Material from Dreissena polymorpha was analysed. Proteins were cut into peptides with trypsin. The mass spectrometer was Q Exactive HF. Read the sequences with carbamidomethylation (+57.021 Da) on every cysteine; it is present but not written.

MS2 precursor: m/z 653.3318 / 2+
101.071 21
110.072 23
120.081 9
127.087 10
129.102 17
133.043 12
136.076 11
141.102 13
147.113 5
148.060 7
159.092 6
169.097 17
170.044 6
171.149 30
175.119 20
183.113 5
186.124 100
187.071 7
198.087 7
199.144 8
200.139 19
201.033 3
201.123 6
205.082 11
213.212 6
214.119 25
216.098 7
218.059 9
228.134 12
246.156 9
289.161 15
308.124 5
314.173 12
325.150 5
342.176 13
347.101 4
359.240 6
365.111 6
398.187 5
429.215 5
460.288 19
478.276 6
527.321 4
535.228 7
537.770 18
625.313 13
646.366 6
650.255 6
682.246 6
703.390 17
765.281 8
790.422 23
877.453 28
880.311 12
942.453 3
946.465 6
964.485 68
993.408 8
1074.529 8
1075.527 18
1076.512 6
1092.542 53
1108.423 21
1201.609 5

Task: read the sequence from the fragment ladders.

Precursor m/z 653.3318, charge 2+, neutral mass 1304.649 Da.

y series, C-terminal residue first, counted from water plus a proton (19.018):
y1 175.119: +156.101 = R
y2 246.156: +71.037 = A
y3 359.240: +113.084 = L/I
y4 460.288: +101.048 = T
y5 646.366: +186.078 = W
y6 703.390: +57.024 = G
y7 790.422: +87.032 = S
y8 877.453: +87.031 = S
y9 964.485: +87.032 = S
y10 1092.542: +128.057 = Q
What is left from the last y ion to MH+: 213.11 = tentatively G + R, or N + V, order unknown

The b series is read from the N-terminus and starts from a proton (1.007):
b2 214.119: +213.112 = tentatively G + R, or N + V, order unknown
b3 342.176: +128.057 = Q

The steps fix <gap 213.112>QSSSGWTLAR, where a mass stands for residues that they leave open. Read L as L or I.

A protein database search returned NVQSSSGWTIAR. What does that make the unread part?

213.112: NV, 213.111 by calculation
Whole peptide: calculated 1304.647 Da, measured 1304.649.

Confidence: 99%
Peak assignments: 186.124 a2; 964.485 y9; 1092.542 y10; 877.453 y8; 214.119 b2; 790.422 y7; 101.071 Q immonium; 175.119 y1; 200.139 internal VQ-CO; 460.288 y4; 1075.527 y10-NH3; 537.770 y10-H2O^2; 703.390 y6; 342.176 b3; 228.134 internal VQ; 246.156 y2; 1074.529 y10-H2O; 198.087 internal QS-H2O; 216.098 internal QS; 646.366 y5; 159.092 W immonium; 359.240 y3; 946.465 y9-H2O; 325.150 b3-NH3